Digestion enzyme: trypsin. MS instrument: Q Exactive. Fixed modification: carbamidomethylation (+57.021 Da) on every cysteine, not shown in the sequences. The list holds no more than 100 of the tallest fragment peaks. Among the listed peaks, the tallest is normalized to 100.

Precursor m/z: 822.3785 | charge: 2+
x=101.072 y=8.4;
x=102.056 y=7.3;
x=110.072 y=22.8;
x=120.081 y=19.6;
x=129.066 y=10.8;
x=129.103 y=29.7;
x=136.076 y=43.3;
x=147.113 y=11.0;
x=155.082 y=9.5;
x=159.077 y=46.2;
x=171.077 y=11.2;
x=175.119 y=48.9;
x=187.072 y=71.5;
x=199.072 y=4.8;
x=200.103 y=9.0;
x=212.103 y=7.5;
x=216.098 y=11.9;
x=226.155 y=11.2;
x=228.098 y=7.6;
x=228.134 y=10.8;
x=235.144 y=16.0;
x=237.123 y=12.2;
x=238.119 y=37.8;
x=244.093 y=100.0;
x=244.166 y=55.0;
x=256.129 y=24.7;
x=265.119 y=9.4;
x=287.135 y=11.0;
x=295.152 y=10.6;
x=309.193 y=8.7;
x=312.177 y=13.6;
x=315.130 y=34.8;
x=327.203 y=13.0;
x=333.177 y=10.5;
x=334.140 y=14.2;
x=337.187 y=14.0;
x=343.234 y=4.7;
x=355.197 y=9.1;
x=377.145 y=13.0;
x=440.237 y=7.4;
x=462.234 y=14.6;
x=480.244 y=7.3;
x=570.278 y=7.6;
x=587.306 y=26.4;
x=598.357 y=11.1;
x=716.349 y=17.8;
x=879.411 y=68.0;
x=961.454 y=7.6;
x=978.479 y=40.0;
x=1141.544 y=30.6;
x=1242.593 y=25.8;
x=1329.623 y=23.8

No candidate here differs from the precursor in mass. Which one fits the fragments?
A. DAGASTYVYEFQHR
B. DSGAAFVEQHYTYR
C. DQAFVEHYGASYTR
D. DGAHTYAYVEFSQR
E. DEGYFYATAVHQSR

Candidate A.

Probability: 99%
What each peak is:
175.119  y1
312.177  y2
440.237  y3
587.306  y4
716.349  y5
879.411  y6
978.479  y7
1141.544  y8
1242.593  y9
1329.623  y10
187.072  b2
244.093  b3
315.130  b4
295.152  y2-17
570.278  y4-17
961.454  y7-17
159.077  a2
216.098  a3
287.135  a4
129.066  int(AG)
200.103  int(AGA)
237.123  int(TY-28)
265.119  int(TY)
101.072  Imm-Q
102.056  Imm-E
110.072  Imm-H
120.081  Imm-F
136.076  Imm-Y